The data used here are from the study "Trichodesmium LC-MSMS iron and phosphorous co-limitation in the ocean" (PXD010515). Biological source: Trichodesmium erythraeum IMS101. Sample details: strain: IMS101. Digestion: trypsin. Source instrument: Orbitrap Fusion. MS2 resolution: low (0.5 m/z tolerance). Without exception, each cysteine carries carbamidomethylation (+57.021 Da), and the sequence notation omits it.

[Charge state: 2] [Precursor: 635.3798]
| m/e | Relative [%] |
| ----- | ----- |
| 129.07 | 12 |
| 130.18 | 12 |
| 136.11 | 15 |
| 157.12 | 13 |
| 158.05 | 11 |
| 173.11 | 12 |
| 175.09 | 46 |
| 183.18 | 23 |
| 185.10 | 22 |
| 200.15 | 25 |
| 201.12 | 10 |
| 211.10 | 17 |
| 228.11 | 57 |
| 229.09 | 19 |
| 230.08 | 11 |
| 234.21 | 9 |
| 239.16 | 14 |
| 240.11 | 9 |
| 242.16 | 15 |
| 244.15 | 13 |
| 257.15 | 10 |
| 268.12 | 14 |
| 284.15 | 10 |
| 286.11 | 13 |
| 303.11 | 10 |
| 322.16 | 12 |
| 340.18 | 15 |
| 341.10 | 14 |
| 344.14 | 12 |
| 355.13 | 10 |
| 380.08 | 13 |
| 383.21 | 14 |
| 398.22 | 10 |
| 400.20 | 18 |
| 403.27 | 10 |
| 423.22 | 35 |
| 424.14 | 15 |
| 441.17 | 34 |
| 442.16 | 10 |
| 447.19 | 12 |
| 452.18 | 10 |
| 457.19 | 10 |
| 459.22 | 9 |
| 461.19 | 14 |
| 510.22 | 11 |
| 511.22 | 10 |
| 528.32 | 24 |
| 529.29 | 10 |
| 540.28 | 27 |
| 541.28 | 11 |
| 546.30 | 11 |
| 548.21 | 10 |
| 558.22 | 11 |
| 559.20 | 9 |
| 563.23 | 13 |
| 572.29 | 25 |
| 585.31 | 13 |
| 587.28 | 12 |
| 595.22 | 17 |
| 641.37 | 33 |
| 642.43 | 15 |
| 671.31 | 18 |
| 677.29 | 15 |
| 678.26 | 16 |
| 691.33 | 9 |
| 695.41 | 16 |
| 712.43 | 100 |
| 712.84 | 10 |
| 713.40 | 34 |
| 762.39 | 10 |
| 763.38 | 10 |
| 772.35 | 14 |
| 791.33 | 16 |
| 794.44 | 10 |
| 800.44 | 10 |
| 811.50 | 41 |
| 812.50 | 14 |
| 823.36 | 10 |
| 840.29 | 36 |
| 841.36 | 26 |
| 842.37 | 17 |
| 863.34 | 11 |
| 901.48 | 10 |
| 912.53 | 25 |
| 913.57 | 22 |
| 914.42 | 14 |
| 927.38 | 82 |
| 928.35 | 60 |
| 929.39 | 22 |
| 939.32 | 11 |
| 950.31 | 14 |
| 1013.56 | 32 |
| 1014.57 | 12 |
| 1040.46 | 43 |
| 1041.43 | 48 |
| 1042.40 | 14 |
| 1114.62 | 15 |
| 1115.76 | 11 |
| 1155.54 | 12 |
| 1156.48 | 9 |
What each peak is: 129.07 (y1-H2O+) | 239.16 (b2-H2O+) | 244.15 (y2+) | 257.15 (b2+) | 340.18 (b3-H2O+) | 383.21 (y3-NH3+) | 400.20 (y3+) | 441.17 (b4-H2O+) | 442.16 (b4-H2O+ isotope) | 459.22 (b4+) | 528.32 (y4+) | 529.29 (y4+ isotope) | 540.28 (b5-H2O+) | 541.28 (b5-H2O+ isotope) | 558.22 (b5+) | 641.37 (y5+) | 642.43 (y5+ isotope) | 695.41 (y6-NH3+) | 712.43 (y6+) | 794.44 (y7-NH3+) | 811.50 (y7+) | 812.50 (y7+ isotope) | 912.53 (y8+) | 1013.56 (y9+) | 1014.57 (y9+ isotope) | 1114.62 (y10+) | 1115.76 (y10+ isotope)
Rank 1: (+42.01)-ITTTVALQRPK (99%)
PTMs: acetylation on the N-terminus
Error: -0.1 ppm
Cleavages seen: 9 of 10
Protein match: OpcA protein (Tery_4316, Q10WR3)
Location: 2-12
Taxon: Trichodesmium erythraeum
Order not shown by the fragments: P10-K11